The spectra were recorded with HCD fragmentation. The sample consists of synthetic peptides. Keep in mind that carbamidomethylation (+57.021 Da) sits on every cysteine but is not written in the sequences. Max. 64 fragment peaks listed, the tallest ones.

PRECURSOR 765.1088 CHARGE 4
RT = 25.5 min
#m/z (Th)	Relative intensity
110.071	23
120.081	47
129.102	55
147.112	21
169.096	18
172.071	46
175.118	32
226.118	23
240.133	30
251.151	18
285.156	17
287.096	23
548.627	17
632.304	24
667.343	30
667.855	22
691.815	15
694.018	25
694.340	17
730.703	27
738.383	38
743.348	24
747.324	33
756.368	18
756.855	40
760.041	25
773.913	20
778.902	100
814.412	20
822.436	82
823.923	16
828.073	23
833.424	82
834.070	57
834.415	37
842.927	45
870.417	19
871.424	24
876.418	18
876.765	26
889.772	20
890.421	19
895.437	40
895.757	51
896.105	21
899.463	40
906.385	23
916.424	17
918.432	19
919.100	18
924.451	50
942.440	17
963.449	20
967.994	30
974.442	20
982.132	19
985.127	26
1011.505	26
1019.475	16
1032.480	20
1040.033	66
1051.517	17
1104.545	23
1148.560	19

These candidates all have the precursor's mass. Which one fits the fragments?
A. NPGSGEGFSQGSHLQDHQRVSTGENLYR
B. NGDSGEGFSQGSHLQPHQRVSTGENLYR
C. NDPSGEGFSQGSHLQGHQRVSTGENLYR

B, which is NGDSGEGFSQGSHLQPHQRVSTGENLYR.

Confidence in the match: near certain
Peak assignments:
mz,ion
175.118,y1
694.340,y5
778.902,y13 2+
842.927,y14 2+
899.463,y15 2+
967.994,y16 2+
1011.505,y17 2+
1040.033,y18 2+
814.412,y21 3+
833.424,y22 3+
876.418,y23 3+
895.437,y24 3+
924.451,y25 3+
172.071,b2
287.096,b3
834.415,y7-H2O
110.071,immonium H
120.081,immonium F